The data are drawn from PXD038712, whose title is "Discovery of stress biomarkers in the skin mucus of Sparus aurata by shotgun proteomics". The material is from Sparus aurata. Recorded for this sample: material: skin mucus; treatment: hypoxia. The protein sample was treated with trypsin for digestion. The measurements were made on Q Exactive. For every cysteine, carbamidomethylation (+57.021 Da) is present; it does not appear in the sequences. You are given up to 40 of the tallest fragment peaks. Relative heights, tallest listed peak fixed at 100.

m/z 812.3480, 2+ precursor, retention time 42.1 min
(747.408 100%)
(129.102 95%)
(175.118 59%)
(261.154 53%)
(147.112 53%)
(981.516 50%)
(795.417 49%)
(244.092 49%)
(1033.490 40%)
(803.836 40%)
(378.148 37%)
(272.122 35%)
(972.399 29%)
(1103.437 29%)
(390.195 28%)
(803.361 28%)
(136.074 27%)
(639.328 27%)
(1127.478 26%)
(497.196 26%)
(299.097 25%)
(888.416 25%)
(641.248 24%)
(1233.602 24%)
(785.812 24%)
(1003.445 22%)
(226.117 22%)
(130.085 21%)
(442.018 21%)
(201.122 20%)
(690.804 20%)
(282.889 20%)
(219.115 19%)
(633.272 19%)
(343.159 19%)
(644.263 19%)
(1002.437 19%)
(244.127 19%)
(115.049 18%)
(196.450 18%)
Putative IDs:
#1 TEEHFQEAMMENK | highly likely, 90%
Modifications: none
Elemental formula: C67H102N18O25S2
Mass error: +6.7 ppm
Backbone bonds with an ion: 7 of 12
Protein match: 45 kDa calcium-binding protein (SDF4, A0A671TYE4)
Location: 126-138
Order taken from the database: T1-H4, Q6-A8
Interpreted peaks: 129.102: y1-H2O, 130.085: y1-NH3, 147.112: y1, 244.127: y2-NH3, 261.154: y2, 378.148: b6-NH3 2+, 390.195: y3, 497.196: b4, 644.263: b5, 972.399: b8, 1103.437: b9, 1127.478: y9